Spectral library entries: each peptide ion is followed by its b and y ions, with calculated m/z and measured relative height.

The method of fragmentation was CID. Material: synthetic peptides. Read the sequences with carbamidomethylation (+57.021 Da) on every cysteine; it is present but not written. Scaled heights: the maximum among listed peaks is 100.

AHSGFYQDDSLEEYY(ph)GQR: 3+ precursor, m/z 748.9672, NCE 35
250.616 2 b5²⁺
296.135 1 b3
302.118 1 y4²⁺
303.178 4 y2
332.148 3 b6²⁺
353.157 2 b4
360.199 22 y3
383.650 10 y5²⁺
396.177 2 b7²⁺
448.171 5 y6²⁺
453.691 2 b8²⁺
500.225 5 b5
511.204 7 b9²⁺
512.692 8 y7²⁺
554.720 5 b10²⁺
569.234 10 y8²⁺
603.229 36 y4
611.262 18 b11²⁺
612.750 5 y9²⁺
663.289 11 b6
670.264 10 y10²⁺
675.784 45 b12²⁺
727.777 26 y11²⁺
740.305 100 b13²⁺
766.292 31 y5
791.347 7 b7
821.836 22 b14²⁺
873.338 3 y13²⁺
895.335 12 y6
906.374 6 b8
943.351 33 b15²⁺
946.872 4 y14²⁺
971.862 7 b16²⁺
975.383 3 y15²⁺
1018.899 4 y16²⁺
1021.401 9 b9
1024.377 18 y7
1035.891 8 b17²⁺
1087.429 1 y17²⁺
1108.433 11 b10
1137.461 3 y8
1221.517 14 b11
1350.560 12 b12
1479.602 1 b13

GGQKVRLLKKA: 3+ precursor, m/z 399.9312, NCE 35
218.150 3 y2
243.109 1 b3
313.690 4 b6²⁺
346.245 1 y3
364.761 21 y6²⁺
370.232 100 b7²⁺
414.295 7 y7²⁺
426.774 3 b8²⁺
470.272 3 b5
478.342 10 y8²⁺
490.822 14 b9²⁺
542.372 5 y9²⁺
554.869 4 b10²⁺
739.457 1 b7
852.541 2 b8

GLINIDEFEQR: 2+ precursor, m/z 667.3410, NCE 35
284.197 3 b3
303.178 8 y2
398.240 13 b4
432.220 10 y3
511.324 14 b5
525.746 3 y8²⁺
579.289 20 y4
582.288 14 y9²⁺
626.351 8 b6
638.830 7 y10²⁺
708.331 18 y5
755.393 5 b7
823.358 100 y6
902.462 3 b8
936.442 26 y7
1031.504 4 b9
1050.485 33 y8
1159.563 3 b10

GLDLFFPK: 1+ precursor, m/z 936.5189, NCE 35
286.140 6 b3
391.234 64 y3
399.224 8 b4
538.302 29 y4
546.292 44 b5
651.386 100 y5
693.361 81 b6
766.413 18 y6
790.413 4 b7
879.497 2 y7

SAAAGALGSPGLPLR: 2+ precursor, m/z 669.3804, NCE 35
230.114 1 b3
301.151 2 b4
358.172 2 b5
385.256 61 y3
429.209 11 b6
498.340 4 y4
519.309 1 y11²⁺
542.293 41 b7
555.361 11 y5
590.346 7 y13²⁺
599.315 17 b8
652.414 75 y6
686.347 26 b9
739.446 39 y7
783.400 1 b10
796.468 100 y8
840.421 3 b11
909.552 28 y9
953.505 48 b12
980.589 7 y10
1037.610 11 y11
1108.647 2 y12
1163.642 4 b14

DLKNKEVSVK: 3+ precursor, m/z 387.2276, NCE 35
147.113 18 y1
229.118 12 b2
246.181 6 y2
300.179 3 b5²⁺
333.213 26 y3
345.213 6 y6²⁺
357.213 9 b3
364.701 18 b6²⁺
402.235 35 y7²⁺
414.235 12 b7²⁺
432.282 41 y4
457.751 41 b8²⁺
466.282 100 y8²⁺
471.256 12 b4
507.285 21 b9²⁺
522.824 6 y9²⁺
561.324 18 y5
599.351 15 b5
803.462 6 y7

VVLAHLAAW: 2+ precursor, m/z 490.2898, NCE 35
199.144 22 b2
205.097 35 y1
260.666 3 b5²⁺
276.134 37 y2
299.161 1 y5²⁺
312.228 6 b3
317.208 2 b6²⁺
347.171 2 y3
352.726 2 b7²⁺
383.265 2 b4
388.245 3 b8²⁺
391.221 11 y7²⁺
440.756 5 y8²⁺
460.255 10 y4
520.324 5 b5
597.314 5 y5
633.408 9 b6
668.352 27 y6
704.445 57 b7
775.482 100 b8
781.436 96 y7
880.504 2 y8

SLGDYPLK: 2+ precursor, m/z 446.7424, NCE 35
201.123 26 b2
357.250 2 y3
373.172 3 b4
403.226 2 y7²⁺
520.313 4 y4
633.288 2 b6
635.340 2 y5
692.361 100 y6
746.372 2 b7

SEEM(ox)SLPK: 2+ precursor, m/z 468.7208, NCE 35
147.113 2 y1
217.082 31 b2
244.166 50 y2
346.124 4 b3
357.250 6 y3
360.683 4 y6²⁺
425.205 5 y7²⁺
444.282 10 y4
493.160 3 b4
580.192 3 b5
591.317 12 y5
693.276 30 b6
720.360 100 y6
790.329 3 b7

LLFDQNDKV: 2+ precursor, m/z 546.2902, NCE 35
227.175 26 b2
246.181 3 y2
302.158 2 y5²⁺
361.208 2 y3
374.244 6 b3
433.206 22 y7²⁺
475.251 4 y4
487.751 5 b8²⁺
489.271 10 b4
603.310 7 y5
617.329 4 b5
718.337 21 y6
731.372 2 b6
846.399 9 b7
865.405 100 y7
974.494 5 b8
978.489 4 y8

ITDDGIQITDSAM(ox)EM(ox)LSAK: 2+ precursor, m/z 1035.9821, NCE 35
305.182 2 y3
418.266 4 y4
445.193 4 b4
500.228 1 y9²⁺
502.214 5 b5
565.301 5 y5
608.265 2 y11²⁺
615.298 13 b6
694.344 7 y6
728.837 4 y13²⁺
743.357 16 b7
813.889 2 y15²⁺
841.379 15 y7
856.441 26 b8
871.403 11 y16²⁺
912.417 11 y8
928.916 8 y17²⁺
957.489 9 b9
979.440 4 y18²⁺
999.449 30 y9
1072.516 12 b10
1114.475 35 y10
1159.548 4 b11
1215.523 100 y11
1230.585 3 b12
1328.607 44 y12
1377.620 4 b13
1456.666 46 y13
1506.663 3 b14
1569.750 1 y14
1626.771 6 y15
1653.698 4 b15
1741.798 3 y16
1766.782 6 b16
1853.814 1 b17
1924.851 2 b18